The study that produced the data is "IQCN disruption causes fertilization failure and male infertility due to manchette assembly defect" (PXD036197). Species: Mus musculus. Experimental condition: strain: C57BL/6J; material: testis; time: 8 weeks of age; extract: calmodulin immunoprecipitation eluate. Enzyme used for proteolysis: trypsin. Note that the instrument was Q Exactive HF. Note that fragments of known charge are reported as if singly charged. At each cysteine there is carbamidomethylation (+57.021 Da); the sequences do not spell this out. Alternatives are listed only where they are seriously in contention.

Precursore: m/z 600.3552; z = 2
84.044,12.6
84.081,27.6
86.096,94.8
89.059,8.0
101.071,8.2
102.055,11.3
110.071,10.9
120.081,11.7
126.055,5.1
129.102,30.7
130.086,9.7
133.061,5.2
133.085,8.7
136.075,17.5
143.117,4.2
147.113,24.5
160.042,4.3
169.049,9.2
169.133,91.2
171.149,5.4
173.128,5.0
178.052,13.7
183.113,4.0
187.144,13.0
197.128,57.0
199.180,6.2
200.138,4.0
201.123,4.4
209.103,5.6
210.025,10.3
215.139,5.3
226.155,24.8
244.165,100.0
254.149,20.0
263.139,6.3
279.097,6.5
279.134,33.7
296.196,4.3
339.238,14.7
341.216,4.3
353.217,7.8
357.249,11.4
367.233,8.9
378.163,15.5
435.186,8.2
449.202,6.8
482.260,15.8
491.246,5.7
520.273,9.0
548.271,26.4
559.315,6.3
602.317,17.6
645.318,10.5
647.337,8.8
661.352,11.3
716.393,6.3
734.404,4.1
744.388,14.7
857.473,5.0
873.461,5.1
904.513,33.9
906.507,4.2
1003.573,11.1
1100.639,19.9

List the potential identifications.
#1 VPVGIDYVIPK | 99%

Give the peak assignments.
y1 = 147.113; y2 = 244.165; y3 = 357.249; y6 = 734.404; y8 = 904.513; y9 = 1003.573; y10 = 1100.639; b2 = 197.128; b3 = 296.196; b4 = 353.217; b7 = 744.388; y1-H2O = 129.102; y1-NH3 = 130.086; y2-H2O = 226.155; y3-H2O = 339.238; y6-H2O = 716.393; a2 = 169.133; int PVG = 254.149; int YV = 263.139; int DY = 279.097; int PVGI = 367.233; int DYV = 378.163; int GIDY = 449.202; int PVGID = 482.260; int IDYV = 491.246; int PVGIDY = 645.318; imm(K-NH3) = 84.081; imm(L/I) = 86.096; imm(Y) = 136.075

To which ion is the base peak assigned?
m/z 244.165: y2, the last 2 residues (PK), charge 1+.

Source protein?
Matrin-3 (Matr3, Q8K310), residues 787 to 797.

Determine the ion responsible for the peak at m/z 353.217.
You are looking at b4 at m/z 353.217, which corresponds to the first 4 residues (VPVG), charge 1+.